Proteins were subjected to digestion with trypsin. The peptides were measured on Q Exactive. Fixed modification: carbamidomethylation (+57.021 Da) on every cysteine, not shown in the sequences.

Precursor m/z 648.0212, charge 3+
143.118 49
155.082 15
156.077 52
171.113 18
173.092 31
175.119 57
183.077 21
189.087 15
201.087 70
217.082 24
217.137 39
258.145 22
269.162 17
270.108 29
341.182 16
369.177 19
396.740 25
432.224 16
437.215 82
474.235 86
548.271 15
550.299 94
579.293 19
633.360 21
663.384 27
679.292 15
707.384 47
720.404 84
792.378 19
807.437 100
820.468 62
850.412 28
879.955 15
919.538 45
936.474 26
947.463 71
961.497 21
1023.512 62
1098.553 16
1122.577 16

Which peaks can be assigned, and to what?
y1	175.119
y3	437.215
y4	550.299
y5	663.384
y6	720.404
y7	807.437
y8	936.474
y9	1023.512
y10	1122.577
b2	171.113
b7	707.384
b8	820.468
b9	919.538
a2	143.118
internal-SE-CO	189.087
internal-SE	217.082
internal-SGL	258.145

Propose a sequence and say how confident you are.
* GLQLSHALVSESGLIFDR	0.99

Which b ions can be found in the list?
b2, b7, b8 and b9.

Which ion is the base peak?
Peak m/z 807.437 -> y7: the last 7 residues (SGLIFDR), charge 1+.